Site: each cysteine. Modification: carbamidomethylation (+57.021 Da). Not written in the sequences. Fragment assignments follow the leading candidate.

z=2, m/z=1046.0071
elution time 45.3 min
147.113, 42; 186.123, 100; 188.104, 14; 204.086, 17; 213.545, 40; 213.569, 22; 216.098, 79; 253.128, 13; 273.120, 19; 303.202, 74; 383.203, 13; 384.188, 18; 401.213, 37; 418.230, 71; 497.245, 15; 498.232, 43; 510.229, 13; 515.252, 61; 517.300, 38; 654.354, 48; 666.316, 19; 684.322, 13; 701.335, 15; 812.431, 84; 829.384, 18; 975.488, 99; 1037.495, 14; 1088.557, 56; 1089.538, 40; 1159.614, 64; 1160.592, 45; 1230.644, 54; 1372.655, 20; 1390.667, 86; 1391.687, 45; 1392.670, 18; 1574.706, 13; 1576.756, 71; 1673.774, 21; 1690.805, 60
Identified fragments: 147.113 -> y1, 303.202 -> y3, 418.230 -> y4, 517.300 -> y5, 654.354 -> y6, 812.431 -> y8, 975.488 -> y9, 1088.557 -> y10, 1159.614 -> y11, 1230.644 -> y12, 1390.667 -> y13, 1576.756 -> y14, 1690.805 -> y15, 216.098 -> b2, 273.120 -> b3, 401.213 -> b4, 515.252 -> b5, 701.335 -> b6, 1574.706 -> b14, 1673.774 -> b15, 1372.655 -> y13-H2O, 383.203 -> b4-H2O, 384.188 -> b4-NH3, 497.245 -> b5-H2O, 498.232 -> b5-NH3, 684.322 -> b6-NH3, 188.104 -> a2, 1037.495 -> precursor-NH3^2+, 186.123 -> int(GK)
Candidates:
1. NTGKNWCAALYGTHVDGVK: very strong, 99%
Formula: C91H139N27O28S | Calculated monoisotopic mass: 2090.0004 Da | Intensity explained: 82% | Bonds covered: 15 of 18 | Protein: Uncharacterized protein (DPMN_101509, A0A9D4R964) | Residues whose order the peaks leave open: N1-T2, G12-T13, G17-V18

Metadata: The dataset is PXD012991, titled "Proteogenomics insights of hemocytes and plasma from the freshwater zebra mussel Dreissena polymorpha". The specimen is from Dreissena polymorpha. Proteins run briefly into SDS-PAGE, excised as a single band, trypsin digested; peptides analysed by LC-MS/MS on a Q Exactive HF. Digestion of the proteins employed trypsin.